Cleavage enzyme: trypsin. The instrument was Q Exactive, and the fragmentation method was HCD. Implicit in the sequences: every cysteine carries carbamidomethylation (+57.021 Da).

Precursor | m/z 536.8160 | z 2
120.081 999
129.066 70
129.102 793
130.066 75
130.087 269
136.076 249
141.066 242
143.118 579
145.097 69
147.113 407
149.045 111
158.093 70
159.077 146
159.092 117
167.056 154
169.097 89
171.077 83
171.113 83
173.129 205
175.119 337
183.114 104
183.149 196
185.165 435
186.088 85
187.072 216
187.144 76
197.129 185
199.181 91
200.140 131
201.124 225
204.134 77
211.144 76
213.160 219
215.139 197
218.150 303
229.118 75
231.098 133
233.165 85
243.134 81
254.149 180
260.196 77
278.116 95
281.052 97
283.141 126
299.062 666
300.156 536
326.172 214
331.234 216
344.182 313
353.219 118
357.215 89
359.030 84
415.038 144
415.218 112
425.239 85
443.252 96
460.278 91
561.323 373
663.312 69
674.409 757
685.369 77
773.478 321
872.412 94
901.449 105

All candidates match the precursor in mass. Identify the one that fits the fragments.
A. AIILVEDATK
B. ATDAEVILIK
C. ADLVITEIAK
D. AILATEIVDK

C fits best. How many b and y ions does each candidate match? 1 for A, 2 for B, 9 for C and 1 for D.

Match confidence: confident, 99%
Annotation:
y1-H2O: 129.102
y1-NH3: 130.087
y1: 147.113
a2: 159.077
b2: 187.072
y2-H2O: 200.140
y2-NH3: 201.124
y2: 218.150
b3: 300.156
ITE-H2O internal: 326.172
y3: 331.234
ITE internal: 344.182
TEIA internal: 415.218
y4-NH3: 443.252
y4: 460.278
y5: 561.323
y6: 674.409
y7: 773.478